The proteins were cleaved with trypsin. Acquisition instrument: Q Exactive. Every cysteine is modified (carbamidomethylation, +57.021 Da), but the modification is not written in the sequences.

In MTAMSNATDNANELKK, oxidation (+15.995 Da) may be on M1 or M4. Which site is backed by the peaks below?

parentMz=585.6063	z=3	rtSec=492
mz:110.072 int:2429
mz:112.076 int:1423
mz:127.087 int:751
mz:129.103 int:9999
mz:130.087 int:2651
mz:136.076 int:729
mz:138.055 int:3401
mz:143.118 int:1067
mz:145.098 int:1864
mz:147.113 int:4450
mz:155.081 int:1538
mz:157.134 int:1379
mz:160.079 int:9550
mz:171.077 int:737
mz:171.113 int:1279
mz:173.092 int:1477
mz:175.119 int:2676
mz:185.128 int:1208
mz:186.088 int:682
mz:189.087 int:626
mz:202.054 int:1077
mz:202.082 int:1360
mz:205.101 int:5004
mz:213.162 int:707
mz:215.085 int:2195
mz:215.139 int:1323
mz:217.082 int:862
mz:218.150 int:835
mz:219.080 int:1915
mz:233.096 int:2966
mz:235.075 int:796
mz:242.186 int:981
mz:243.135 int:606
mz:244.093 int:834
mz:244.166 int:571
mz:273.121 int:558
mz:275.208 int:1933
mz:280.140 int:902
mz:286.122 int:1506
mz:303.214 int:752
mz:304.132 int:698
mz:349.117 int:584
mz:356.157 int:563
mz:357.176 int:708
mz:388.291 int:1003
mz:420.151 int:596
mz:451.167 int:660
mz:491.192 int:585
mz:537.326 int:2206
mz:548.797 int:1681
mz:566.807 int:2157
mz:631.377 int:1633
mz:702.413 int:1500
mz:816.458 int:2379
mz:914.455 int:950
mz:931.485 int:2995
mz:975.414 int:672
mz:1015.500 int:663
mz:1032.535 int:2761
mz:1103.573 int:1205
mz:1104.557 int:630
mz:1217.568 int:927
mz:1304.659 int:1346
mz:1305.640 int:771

Modification site M4, peptide MTAM(+15.99)SNATDNANELKK. Localization to M4 is in line with b2 at 233.096 and b3 at 304.132; localization to M1 is not.

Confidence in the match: 99%
Ion assignments: 129.103 y1-H2O; 205.101 a2; 147.113 y1; 931.485 y8; 233.096 b2; 1032.535 y9; 130.087 y1-NH3; 816.458 y7; 215.085 b2-H2O; 275.208 y2; 631.377 y5; 286.122 b3-H2O; 702.413 y6; 1304.659 y12; 1103.573 y10; 388.291 y3; 914.455 y8-NH3; 357.176 internal NEL; 304.132 b3; 1015.500 y9-NH3; 451.167 b4; 349.117 internal M(+15.99)SN; 273.121 internal SNA